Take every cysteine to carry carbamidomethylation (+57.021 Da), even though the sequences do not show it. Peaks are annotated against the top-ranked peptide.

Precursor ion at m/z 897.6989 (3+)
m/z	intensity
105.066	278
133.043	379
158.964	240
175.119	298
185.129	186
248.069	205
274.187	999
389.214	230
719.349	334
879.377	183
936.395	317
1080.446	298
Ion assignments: 133.04 = Imm-C(cam); 175.12 = y1; 185.13 = b2; 248.07 = internal-SC; 274.19 = y2; 389.21 = y3; 719.35 = y6; 879.38 = y7; 936.40 = y8; 1080.45 = y10
First choice: LASCPEGTTVTSCSCGSGCGSWDVR
Match confidence: 90%
Other possibilities: none close
Mods: only the fixed ones | Formula: C105H167N33O42S4 | Error: -3.0 ppm | Share of listed intensity explained: 87% | Cleavages seen: 8 of 24 | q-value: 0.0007 | Protein: Resistin (Retn, F7EKN8) | Location: 64-88 | Organism: Rattus norvegicus

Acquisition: Sample source (organism): Rattus norvegicus. The proteins were cleaved with trypsin.